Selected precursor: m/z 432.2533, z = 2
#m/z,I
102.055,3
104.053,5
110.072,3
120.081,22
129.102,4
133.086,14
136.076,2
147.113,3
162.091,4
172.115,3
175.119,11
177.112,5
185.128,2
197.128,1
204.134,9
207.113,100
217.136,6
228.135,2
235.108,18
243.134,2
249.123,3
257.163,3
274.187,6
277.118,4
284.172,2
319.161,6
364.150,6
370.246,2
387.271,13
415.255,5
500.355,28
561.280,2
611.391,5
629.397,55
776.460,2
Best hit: SFELLVR
Reliability: 0.99
Modifications: none | Precursor error: +0.9 ppm | Explained intensity: 78% | Precursor neutral mass: 862.492 Da | Stretches of unproven order: none
Interpreted peaks: imm. E (102.06), imm. F (120.08), y1+ (175.12), a2+ (207.11), b2+ (235.11), internal EL (243.13), internal FE-CO (249.12), y2-NH3+ (257.16), y2+ (274.19), internal FE (277.12), b3+ (364.15), y3-NH3+ (370.25), y3+ (387.27), y4+ (500.36), y5-H2O+ (611.39), y5+ (629.40), y6+ (776.46)

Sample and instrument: In terms of species, the sample is from Mus musculus. Conditions of this sample: material: brain. For digestion, trypsin was used. These spectra were measured on Q Exactive.